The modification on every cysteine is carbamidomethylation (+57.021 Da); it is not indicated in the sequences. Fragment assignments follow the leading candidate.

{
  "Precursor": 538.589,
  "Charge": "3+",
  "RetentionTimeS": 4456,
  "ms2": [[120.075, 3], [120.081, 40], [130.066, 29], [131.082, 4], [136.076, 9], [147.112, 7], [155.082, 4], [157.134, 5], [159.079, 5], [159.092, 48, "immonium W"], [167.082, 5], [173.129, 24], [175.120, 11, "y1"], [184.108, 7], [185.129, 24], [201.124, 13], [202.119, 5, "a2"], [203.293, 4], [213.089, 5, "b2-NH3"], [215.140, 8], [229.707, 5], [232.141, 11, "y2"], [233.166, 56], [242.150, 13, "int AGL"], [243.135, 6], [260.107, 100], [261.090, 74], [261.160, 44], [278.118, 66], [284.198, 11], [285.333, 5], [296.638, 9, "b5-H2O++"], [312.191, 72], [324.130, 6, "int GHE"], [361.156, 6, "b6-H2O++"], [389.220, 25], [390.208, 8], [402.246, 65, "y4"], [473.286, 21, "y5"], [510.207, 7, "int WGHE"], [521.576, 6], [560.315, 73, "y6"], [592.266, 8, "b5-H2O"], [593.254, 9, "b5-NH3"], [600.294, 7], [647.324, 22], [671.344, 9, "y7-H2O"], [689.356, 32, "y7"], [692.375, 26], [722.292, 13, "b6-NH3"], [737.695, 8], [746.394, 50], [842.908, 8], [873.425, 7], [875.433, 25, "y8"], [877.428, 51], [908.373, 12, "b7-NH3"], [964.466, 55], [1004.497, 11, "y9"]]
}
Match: QTWGHEWESAGLGR, 0.99
PTMs: none | Molecular formula: C71H100N22O22 | Monoisotopic mass: 1612.7383 Da | Matched intensity: 31% | From protein: UDP-GlcNAc:betaGal beta-1,3-N-acetylglucosaminyltransferase 7 (B3gnt7, Q8K0J2) | Location: 151-164 | Taxon: Mus musculus

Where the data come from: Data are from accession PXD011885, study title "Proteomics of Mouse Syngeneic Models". Organism: Mus musculus. Sample details: strain: F9; tumor type: teratocarcinoma; extract: membrane-enriched fraction. The proteins were cleaved with trypsin. Fragmentation was carried out by HCD, with Q Exactive as the instrument.